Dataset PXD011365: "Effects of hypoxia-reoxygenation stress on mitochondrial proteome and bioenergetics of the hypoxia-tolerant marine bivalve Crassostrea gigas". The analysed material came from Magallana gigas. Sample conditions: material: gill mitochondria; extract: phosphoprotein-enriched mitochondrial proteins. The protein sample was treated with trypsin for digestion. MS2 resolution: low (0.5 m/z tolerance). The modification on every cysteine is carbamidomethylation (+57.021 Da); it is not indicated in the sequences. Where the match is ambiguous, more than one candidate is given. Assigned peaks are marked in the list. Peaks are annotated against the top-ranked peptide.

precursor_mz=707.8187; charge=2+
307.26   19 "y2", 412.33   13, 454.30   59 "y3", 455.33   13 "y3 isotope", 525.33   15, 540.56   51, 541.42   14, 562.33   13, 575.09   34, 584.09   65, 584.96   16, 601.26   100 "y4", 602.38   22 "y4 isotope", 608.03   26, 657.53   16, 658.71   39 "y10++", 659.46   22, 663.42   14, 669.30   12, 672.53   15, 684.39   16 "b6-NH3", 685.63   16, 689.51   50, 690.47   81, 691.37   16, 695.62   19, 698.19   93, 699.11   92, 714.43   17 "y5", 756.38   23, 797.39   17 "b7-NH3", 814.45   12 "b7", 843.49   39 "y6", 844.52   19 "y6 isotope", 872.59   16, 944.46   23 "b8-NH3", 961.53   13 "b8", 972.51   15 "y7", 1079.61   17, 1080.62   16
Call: VDNNEELFFCK [99%]
Precursor mass error: -0.4 ppm
Share of listed intensity explained: 36%
Bonds covered: 7 of 10
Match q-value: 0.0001
Measured neutral mass: 1413.623 Da